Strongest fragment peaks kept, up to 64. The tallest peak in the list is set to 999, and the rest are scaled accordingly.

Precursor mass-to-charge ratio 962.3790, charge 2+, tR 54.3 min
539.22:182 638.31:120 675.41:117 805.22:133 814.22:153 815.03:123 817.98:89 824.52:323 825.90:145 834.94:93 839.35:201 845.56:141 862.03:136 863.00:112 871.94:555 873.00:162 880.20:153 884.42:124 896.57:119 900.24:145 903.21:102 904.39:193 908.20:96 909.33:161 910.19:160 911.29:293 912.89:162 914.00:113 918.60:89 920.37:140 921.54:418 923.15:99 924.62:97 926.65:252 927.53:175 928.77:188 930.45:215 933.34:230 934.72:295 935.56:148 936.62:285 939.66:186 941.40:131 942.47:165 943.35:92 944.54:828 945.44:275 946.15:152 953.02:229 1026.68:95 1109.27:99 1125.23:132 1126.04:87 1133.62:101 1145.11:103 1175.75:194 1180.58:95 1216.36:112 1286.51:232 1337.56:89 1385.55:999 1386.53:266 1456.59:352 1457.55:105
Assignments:
m/z 539.22: y5
m/z 638.31: y6 +V
m/z 1337.56: y12
m/z 824.52: y14 2+ +YM(+15.99)
m/z 1286.51: b10
m/z 1385.55: b11 +V
m/z 1456.59: b12 +A
m/z 930.45: y9-NH3
m/z 871.94: b15 2+ or y15-H2O 2+
m/z 1386.53: b11 iso1
m/z 1457.55: b12 iso1
Sequence: YLYM(+15.99)C(+57.02)DDHTAVAGNDY (0.99)
Intensity explained: 28%
Bond coverage: 5 of 15
Order not shown by the fragments: Y1-L2, Y3-M4, C5-A10, G13-Y16

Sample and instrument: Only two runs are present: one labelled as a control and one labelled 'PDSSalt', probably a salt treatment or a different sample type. Enzyme: trypsin. The technique used to fragment the peptides was CID. Expect fragment mass errors of up to 0.5 m/z.